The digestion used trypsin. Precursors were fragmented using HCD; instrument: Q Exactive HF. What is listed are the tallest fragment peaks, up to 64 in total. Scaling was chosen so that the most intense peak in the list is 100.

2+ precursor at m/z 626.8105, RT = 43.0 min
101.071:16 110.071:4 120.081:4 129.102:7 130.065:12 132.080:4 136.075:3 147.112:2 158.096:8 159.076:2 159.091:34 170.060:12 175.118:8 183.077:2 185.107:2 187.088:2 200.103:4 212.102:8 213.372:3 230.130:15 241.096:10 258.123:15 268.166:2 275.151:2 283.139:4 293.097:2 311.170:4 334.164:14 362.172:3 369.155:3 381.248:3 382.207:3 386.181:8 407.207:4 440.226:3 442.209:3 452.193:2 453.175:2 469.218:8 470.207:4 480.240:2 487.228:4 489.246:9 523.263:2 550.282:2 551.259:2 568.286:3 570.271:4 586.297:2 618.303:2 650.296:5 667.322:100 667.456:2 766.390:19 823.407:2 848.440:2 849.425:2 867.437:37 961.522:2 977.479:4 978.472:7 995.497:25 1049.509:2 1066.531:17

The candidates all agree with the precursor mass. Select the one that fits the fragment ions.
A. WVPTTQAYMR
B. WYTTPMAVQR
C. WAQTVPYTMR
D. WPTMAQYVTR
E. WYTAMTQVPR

Best fit: C
How many b and y ions match? 3 for A, 2 for B, 13 for C, 2 for D and 2 for E.

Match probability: 99%
Annotated peaks: 101.071 [imm(Q)], 136.075 [imm(Y)], 159.091 [imm(W)], 175.118 [y1], 200.103 [internal AQ], 230.130 [a2], 258.123 [b2], 334.164 [y5 2+], 362.172 [internal PYT], 369.155 [b3-NH3], 386.181 [b3], 407.207 [y3], 469.218 [b4-H2O], 470.207 [b4-NH3], 487.228 [b4], 489.246 [y8-H2O 2+], 568.286 [b5-H2O], 570.271 [y4], 586.297 [b5], 650.296 [y5-NH3], 667.322 [y5], 766.390 [y6], 849.425 [y7-H2O], 867.437 [y7], 977.479 [y8-H2O], 978.472 [y8-NH3], 995.497 [y8], 1049.509 [y9-NH3], 1066.531 [y9]